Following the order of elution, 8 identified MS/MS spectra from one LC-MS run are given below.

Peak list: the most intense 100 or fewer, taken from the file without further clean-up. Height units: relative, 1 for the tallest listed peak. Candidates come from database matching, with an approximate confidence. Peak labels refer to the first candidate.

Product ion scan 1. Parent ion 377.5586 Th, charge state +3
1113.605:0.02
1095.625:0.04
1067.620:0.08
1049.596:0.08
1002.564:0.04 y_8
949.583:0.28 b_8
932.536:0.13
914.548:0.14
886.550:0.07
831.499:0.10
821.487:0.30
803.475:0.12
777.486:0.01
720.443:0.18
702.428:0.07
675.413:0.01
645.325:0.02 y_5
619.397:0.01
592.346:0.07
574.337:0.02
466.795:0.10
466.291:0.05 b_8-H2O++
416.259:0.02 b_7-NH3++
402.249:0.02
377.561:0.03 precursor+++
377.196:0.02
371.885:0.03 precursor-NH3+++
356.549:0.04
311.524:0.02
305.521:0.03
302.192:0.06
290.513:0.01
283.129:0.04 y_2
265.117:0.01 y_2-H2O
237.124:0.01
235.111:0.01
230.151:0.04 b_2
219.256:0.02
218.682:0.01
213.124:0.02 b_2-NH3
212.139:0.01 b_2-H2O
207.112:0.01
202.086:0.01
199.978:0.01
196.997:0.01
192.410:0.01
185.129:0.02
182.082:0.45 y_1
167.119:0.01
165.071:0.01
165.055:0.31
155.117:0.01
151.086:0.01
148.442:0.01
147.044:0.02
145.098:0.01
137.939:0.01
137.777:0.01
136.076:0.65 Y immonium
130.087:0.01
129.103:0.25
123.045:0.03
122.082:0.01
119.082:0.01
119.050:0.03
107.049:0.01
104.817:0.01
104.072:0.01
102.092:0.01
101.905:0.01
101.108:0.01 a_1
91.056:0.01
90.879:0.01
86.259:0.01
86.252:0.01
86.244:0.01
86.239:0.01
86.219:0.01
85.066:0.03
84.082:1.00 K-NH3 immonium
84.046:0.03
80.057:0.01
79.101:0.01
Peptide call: KTKKKYATY
How sure: 99%
Modified residues: none; Bonds covered: 5 of 8; Organism: Homo sapiens; Precursor neutral mass: 1129.654 Da

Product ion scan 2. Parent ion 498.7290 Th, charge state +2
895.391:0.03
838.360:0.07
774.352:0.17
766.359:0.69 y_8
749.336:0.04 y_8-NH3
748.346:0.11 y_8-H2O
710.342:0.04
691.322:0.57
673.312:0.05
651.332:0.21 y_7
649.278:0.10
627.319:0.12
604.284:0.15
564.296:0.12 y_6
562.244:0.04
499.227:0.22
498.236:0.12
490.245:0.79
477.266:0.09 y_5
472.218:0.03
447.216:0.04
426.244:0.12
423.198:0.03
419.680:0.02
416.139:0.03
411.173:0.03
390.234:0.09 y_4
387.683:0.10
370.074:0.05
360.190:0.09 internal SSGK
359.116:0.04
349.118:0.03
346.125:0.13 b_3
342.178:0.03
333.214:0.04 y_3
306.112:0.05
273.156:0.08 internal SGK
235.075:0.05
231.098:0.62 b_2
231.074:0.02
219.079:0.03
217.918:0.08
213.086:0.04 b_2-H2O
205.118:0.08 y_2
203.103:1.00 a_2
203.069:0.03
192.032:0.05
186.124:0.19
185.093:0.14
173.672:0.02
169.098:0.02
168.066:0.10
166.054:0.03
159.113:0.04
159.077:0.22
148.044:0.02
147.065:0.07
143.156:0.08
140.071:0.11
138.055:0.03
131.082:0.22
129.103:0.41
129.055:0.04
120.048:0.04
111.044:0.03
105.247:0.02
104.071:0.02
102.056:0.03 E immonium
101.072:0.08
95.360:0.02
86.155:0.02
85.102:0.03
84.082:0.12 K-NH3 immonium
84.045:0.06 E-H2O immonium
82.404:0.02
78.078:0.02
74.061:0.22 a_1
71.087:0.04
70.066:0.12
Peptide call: TEDSSSGKSV
How sure: 99%
Modified residues: none; Bonds covered: 7 of 9; Organism: Homo sapiens; Precursor neutral mass: 995.443 Da

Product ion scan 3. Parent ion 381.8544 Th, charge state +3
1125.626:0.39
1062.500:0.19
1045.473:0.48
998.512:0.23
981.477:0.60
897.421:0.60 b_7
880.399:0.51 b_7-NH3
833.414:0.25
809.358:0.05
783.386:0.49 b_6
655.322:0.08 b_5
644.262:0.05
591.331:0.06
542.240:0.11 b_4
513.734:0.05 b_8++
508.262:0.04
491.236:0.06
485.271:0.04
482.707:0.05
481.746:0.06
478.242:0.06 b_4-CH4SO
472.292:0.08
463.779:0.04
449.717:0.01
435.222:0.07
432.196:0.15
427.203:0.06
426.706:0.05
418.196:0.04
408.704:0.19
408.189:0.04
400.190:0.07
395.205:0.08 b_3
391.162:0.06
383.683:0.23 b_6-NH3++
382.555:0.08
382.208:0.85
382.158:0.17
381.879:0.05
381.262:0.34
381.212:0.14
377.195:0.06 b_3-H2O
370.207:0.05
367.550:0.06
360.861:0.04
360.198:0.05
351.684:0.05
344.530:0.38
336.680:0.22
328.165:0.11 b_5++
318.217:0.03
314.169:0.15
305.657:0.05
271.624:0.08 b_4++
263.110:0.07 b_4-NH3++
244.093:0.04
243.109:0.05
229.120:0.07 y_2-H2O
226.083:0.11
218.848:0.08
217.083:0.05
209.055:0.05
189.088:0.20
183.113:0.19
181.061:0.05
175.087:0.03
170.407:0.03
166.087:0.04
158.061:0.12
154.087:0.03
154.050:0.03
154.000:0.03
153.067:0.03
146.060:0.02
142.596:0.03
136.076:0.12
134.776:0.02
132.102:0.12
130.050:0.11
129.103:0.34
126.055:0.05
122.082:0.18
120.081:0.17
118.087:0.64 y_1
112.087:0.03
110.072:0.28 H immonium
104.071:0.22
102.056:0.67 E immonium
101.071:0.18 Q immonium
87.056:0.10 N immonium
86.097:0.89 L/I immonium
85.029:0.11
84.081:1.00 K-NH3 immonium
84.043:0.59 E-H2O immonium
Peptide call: KEHM[+15.9949]IQNEV
How sure: 99%
Modified residues: oxidation on M4; Bonds covered: 6 of 8; Organism: Homo sapiens; Precursor neutral mass: 1142.541 Da

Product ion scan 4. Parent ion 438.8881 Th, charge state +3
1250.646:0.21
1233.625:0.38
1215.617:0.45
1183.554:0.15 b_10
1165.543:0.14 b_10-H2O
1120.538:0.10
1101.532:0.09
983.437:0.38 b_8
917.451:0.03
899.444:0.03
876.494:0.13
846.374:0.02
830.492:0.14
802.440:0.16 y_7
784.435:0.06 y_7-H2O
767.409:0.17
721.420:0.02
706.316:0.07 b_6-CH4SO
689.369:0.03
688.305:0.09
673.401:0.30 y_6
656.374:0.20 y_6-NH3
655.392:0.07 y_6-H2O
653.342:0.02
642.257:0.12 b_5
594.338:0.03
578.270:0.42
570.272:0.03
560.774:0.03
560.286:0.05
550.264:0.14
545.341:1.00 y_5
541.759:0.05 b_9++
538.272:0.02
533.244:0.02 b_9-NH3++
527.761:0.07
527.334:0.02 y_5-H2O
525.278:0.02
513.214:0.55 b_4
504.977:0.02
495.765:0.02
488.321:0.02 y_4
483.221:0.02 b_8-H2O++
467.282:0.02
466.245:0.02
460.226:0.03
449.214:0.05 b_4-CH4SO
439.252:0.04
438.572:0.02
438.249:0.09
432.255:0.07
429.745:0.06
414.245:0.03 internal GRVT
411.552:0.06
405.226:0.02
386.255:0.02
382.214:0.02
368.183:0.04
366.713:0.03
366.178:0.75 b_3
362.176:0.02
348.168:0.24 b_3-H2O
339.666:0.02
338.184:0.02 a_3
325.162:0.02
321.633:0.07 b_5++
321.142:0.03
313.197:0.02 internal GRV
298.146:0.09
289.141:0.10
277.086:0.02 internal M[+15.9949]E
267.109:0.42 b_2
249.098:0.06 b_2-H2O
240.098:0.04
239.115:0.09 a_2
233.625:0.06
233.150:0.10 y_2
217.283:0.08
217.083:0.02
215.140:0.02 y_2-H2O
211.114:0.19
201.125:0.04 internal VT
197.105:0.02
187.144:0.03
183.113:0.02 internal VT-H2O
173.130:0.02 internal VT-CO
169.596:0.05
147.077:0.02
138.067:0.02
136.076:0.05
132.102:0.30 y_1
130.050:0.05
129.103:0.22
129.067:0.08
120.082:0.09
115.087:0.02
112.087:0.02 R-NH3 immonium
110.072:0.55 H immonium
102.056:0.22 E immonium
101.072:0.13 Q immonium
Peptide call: HEVM[+15.9949]EQGRVTI
How sure: 99%
Modified residues: oxidation on M4; Bonds covered: 9 of 10; Organism: Homo sapiens; Precursor neutral mass: 1313.642 Da

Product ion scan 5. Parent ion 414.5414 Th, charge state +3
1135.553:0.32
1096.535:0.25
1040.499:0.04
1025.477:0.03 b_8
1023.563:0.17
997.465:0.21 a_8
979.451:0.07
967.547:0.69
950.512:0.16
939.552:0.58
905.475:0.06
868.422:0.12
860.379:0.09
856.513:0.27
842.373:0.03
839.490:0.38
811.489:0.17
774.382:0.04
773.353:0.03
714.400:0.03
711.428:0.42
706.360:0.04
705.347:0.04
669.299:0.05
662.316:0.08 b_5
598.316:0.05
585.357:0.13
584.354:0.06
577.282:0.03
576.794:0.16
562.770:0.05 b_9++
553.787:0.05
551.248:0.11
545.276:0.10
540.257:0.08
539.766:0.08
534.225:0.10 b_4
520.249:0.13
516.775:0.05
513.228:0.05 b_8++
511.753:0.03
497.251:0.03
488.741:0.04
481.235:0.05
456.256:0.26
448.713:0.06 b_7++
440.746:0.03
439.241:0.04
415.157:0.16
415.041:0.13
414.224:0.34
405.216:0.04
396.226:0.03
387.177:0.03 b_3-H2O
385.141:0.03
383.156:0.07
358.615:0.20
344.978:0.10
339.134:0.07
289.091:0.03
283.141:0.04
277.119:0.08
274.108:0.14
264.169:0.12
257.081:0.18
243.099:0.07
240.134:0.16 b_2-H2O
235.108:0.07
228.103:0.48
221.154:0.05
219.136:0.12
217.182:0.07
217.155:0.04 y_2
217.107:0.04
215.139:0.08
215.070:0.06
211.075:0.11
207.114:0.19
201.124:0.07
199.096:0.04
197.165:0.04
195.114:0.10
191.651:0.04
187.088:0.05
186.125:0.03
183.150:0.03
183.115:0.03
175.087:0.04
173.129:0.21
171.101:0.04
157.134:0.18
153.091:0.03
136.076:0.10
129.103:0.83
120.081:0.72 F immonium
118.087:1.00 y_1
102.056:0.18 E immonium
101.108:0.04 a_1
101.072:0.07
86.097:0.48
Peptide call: KEM[+15.9949]EKSFEVV
How sure: 98%
Modified residues: oxidation on M3; Bonds covered: 5 of 9; Organism: Homo sapiens; Precursor neutral mass: 1240.602 Da

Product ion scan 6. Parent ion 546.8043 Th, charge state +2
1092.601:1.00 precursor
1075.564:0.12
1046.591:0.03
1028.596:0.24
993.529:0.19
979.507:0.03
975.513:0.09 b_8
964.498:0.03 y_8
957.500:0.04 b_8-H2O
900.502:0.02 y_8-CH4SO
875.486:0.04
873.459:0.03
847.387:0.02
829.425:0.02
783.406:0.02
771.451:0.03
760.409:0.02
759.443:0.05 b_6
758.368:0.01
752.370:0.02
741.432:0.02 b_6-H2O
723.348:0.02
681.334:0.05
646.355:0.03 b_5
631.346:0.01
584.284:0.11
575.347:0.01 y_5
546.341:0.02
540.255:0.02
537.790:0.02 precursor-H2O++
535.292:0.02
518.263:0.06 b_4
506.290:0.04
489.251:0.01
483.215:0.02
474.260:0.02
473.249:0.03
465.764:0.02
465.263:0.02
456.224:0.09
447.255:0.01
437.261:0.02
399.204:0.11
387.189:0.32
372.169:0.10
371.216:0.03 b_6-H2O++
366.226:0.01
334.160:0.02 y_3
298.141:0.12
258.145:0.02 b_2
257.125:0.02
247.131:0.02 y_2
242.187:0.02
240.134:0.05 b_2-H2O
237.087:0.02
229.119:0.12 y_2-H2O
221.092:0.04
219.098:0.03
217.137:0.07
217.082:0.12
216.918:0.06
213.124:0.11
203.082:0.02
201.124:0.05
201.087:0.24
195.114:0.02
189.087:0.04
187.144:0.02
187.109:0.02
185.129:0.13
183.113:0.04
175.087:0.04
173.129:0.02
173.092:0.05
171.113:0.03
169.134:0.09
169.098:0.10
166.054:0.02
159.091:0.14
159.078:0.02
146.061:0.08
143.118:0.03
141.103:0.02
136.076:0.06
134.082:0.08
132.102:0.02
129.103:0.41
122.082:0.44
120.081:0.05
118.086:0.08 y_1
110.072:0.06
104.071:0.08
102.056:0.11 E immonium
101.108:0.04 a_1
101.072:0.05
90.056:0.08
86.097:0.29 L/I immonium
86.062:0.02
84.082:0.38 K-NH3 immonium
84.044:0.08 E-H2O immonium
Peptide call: KEM[+15.9949]LKLSEV
How sure: 90%
Modified residues: oxidation on M3; Bonds covered: 7 of 8; Organism: Homo sapiens; Precursor neutral mass: 1091.594 Da

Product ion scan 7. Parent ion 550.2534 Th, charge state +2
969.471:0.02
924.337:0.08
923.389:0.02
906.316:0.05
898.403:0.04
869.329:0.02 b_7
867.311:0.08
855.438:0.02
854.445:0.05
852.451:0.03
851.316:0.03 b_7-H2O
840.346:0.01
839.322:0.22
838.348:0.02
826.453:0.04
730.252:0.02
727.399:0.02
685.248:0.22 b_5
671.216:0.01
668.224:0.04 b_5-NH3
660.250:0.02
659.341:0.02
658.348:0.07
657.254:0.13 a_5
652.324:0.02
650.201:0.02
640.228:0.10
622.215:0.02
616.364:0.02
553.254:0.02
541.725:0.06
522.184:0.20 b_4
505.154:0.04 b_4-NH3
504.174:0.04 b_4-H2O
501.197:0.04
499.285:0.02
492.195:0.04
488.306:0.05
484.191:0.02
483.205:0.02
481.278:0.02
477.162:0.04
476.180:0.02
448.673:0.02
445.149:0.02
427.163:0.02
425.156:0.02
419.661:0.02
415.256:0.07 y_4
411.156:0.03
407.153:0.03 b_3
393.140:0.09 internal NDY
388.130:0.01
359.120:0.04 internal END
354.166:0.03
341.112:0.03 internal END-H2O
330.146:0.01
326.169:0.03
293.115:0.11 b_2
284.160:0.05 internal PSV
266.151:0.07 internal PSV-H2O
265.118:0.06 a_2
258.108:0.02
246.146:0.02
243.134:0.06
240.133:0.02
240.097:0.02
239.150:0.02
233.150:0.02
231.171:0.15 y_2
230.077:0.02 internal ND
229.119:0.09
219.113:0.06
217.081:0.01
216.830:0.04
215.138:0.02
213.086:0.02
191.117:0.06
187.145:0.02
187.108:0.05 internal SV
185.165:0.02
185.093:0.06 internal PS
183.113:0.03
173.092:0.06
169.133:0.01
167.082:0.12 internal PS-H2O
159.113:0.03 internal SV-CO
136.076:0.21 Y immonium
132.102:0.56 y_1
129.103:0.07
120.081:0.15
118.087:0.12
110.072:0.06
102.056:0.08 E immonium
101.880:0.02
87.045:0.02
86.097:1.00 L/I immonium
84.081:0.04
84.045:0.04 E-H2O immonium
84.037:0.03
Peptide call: YENDYPSVI
How sure: 99%
Modified residues: none; Bonds covered: 6 of 8; Organism: Homo sapiens; Precursor neutral mass: 1098.492 Da

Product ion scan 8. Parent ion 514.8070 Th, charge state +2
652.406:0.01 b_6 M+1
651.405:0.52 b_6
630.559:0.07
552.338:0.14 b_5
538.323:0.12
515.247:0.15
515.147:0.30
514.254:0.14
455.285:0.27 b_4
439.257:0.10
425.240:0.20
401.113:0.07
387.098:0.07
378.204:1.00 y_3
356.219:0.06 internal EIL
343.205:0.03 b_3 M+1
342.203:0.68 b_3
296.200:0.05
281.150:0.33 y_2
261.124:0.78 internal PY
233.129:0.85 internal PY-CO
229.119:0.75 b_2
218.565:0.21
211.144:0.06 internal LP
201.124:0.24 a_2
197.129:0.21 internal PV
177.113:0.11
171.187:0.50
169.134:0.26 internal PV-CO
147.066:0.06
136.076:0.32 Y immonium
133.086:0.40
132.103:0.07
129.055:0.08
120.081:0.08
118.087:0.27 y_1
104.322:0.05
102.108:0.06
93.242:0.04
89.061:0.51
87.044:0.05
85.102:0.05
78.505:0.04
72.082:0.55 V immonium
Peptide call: VEILPVPYV
How sure: 99%
Modified residues: none; Bonds covered: 7 of 8; Organism: Homo sapiens; Precursor neutral mass: 1027.599 Da

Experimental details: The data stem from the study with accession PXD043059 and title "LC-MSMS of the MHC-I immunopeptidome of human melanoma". Taxonomy: Homo sapiens. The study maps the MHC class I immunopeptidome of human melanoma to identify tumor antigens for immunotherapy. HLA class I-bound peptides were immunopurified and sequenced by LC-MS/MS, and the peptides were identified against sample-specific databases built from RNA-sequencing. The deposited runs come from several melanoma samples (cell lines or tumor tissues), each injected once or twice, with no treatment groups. Experimental condition: extract: MHC class I immunoprecipitated peptides. No enzymatic digestion preceded the measurement of these peptides. Run on orbitrap.